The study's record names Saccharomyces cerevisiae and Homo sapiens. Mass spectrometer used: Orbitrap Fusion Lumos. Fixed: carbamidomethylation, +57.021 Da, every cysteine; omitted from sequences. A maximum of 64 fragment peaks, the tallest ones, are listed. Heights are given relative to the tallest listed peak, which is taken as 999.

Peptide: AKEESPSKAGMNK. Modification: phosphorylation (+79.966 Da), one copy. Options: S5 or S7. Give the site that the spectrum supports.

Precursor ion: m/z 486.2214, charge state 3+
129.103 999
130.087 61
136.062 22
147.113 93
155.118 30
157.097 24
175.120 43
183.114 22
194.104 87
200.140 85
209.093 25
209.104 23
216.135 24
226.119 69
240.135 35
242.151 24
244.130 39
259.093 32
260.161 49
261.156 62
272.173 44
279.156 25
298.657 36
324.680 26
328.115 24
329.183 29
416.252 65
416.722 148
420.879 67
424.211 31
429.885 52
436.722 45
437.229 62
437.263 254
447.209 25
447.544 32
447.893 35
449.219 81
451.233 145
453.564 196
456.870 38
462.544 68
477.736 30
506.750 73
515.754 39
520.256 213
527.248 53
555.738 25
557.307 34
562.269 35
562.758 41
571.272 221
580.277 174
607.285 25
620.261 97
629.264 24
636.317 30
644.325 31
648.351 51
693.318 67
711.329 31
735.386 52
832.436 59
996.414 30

The modification must be on S5, not on S7, to fit y8²⁺ at 416.722, y7 at 735.386 and y8 at 832.436. The modification is assigned to S5: AKEES(+79.97)PSKAGMNK.

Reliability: high, 99%
Assigned peaks: y1-H2O (129.103), y1-NH3 (130.087), y1 (147.113), b2-NH3 (183.114), b2 (200.140), y2-NH3 (244.130), y2 (261.156), y6²⁺ (324.680), b3 (329.183), y8²⁺ (416.722), y4 (449.219), y9-H3PO4²⁺ (451.233), prec-H3PO4³⁺ (453.564), y12³⁺ (462.544), y10-H3PO4²⁺ (515.754), y5 (520.256), b5-H3PO4 (527.248), y10-H2O²⁺ (555.738), y11-H3PO4²⁺ (580.277), y11-H2O²⁺ (620.261), y11²⁺ (629.264), y12-H3PO4²⁺ (644.325), y6 (648.351), y12²⁺ (693.318), b7-H3PO4 (711.329), y7 (735.386), y8 (832.436)